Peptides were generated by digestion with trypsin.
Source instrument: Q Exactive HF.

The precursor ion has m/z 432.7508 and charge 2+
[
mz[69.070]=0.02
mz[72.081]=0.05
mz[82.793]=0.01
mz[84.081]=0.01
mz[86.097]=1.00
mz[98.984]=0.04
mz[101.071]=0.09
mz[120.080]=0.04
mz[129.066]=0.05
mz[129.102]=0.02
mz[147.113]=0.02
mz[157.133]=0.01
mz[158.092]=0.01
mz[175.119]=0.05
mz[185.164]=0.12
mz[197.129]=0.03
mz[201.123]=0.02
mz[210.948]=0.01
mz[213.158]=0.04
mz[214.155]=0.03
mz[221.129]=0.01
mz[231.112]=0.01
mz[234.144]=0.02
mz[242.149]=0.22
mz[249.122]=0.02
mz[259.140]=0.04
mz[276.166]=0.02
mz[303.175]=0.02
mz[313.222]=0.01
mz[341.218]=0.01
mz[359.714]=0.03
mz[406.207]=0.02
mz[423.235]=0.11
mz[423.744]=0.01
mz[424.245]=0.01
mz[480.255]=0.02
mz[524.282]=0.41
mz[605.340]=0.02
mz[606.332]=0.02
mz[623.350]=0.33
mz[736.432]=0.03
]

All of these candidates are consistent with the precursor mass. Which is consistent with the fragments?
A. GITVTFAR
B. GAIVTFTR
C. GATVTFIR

Candidate B, GAIVTFTR. The counts of b and y ions that match are 1 for A, 9 for B and 3 for C.

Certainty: 99%
Fragment assignments: 72.081 is immonium V; 86.097 is immonium L/I; 101.071 is a2; 120.080 is immonium F; 129.066 is b2; 158.092 is y1-NH3; 175.119 is y1; 185.164 is int. IV-CO; 201.123 is int. VT; 213.158 is int. IV; 214.155 is a3; 221.129 is int. TF-CO; 231.112 is int. TF-H2O; 242.149 is b3; 249.122 is int. TF; 259.140 is y2-NH3; 276.166 is y2; 303.175 is y5-H2O^2+; 313.222 is a4; 341.218 is b4; 359.714 is y6-H2O^2+; 406.207 is y3-NH3; 423.235 is y3; 423.744 is parent-H2O^2+; 524.282 is y4; 605.340 is y5-H2O; 623.350 is y5; 736.432 is y6